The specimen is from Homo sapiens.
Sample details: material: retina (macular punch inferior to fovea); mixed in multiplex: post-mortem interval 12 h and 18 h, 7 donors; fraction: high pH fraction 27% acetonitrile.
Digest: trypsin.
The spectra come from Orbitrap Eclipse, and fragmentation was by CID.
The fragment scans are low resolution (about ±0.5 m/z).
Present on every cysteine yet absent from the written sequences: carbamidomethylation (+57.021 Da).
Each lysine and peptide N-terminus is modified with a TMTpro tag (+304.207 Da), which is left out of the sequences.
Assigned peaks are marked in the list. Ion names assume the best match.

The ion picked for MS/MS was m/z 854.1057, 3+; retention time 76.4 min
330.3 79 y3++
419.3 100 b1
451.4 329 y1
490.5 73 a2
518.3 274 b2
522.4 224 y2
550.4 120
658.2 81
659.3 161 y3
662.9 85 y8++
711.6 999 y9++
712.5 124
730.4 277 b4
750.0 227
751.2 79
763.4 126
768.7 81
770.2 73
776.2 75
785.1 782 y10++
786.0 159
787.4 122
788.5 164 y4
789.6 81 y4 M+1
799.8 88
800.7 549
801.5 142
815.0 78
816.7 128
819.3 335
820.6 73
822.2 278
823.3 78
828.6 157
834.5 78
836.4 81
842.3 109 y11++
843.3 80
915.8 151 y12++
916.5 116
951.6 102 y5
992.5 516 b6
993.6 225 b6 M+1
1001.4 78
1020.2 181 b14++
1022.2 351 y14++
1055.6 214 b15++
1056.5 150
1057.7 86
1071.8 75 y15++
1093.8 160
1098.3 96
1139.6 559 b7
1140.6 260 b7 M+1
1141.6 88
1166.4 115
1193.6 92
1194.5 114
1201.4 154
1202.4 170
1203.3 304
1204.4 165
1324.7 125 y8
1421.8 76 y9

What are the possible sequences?
NVPDFDFPPEFYEHAK (prob. 0.99)

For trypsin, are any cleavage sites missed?
Zero missed sites.

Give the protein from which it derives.
Guanine nucleotide-binding protein G(s) subunit alpha isoforms short (GNAS, P63092), residues 136 to 151.